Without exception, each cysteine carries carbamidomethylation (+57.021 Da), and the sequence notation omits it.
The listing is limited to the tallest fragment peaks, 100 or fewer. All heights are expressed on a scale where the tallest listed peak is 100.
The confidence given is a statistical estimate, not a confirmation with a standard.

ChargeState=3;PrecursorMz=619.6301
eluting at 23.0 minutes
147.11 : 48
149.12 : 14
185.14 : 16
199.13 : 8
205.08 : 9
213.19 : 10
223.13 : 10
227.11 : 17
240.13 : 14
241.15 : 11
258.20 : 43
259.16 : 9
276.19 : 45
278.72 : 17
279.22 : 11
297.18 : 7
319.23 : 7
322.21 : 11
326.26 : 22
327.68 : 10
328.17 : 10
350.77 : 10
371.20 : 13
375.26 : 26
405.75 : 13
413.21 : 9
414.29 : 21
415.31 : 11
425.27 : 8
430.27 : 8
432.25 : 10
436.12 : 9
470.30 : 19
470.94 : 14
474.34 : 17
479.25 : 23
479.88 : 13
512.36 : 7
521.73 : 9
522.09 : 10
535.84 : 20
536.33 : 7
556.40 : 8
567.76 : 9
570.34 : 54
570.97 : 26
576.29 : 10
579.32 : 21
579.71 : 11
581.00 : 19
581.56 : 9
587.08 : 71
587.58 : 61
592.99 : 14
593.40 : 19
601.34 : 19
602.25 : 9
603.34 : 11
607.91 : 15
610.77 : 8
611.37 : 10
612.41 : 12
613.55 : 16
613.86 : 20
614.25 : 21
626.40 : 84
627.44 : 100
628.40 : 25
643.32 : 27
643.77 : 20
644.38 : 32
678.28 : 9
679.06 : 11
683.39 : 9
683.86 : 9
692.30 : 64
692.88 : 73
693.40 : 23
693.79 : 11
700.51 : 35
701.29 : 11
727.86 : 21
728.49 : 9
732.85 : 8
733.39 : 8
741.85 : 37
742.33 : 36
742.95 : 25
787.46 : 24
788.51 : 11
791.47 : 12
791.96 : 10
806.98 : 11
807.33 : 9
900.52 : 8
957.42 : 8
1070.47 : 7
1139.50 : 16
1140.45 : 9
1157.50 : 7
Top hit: SSRRS(ph)SSELSPEVVEK
Match probability: 50%
Other contenders: SS(ph)RRSSSELSPEVVEK (25%); S(ph)SRRSSSELSPEVVEK (10%); SSRRSS(ph)SELSPEVVEK (5%)
Species: Mus musculus
Precursor neutral mass: 1855.868 Da
Fragment matches (first sequence):
m/z 587.08: precursor-H3PO4^3+
m/z 692.30: b12^2+
m/z 147.11: y1
m/z 276.19: y2
m/z 258.20: y2-H2O
m/z 741.85: b13^2+
m/z 700.51: y6
m/z 643.32: b6-H3PO4 or b12-H3PO4^2+
m/z 375.26: y3
m/z 787.46: y7
m/z 479.25: b8^2+
m/z 613.86: precursor-H2O^3+
m/z 535.84: b9^2+
m/z 470.30: b4-NH3 or b8-H2O^2+
m/z 474.34: y4
m/z 278.72: b5-H3PO4^2+
m/z 1139.50: b10-H2O
m/z 371.20: b6^2+
m/z 791.47: b14^2+
m/z 603.34: y5
m/z 788.51: y7 M+1
m/z 806.98: b15-H3PO4^2+
m/z 322.21: b6-H3PO4^2+
m/z 327.68: b5^2+
m/z 350.77: y6^2+
m/z 683.39: y6-NH3 or b12-H2O^2+
m/z 1140.45: b10-H2O M+1
m/z 957.42: b8
m/z 900.52: y8
m/z 430.27: b8-H3PO4^2+
m/z 556.40: b5-H3PO4
m/z 732.85: b13-H2O^2+
m/z 1070.47: b9
m/z 1157.50: b10

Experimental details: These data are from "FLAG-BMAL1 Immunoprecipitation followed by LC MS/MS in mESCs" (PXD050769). Sample source (organism): Mus musculus. Conditions of this sample: strain: embryonic stem cells; material: nuclear extract; genotype: FLAG-BMAL1 expressing; treatment: anti-FLAG immunoprecipitation; extract: anti-FLAG pull-down, on-bead tryptic digest. The sample was digested using trypsin. Precursors were fragmented using HCD; instrument: LTQ Orbitrap. MS2 resolution: low (0.5 m/z tolerance).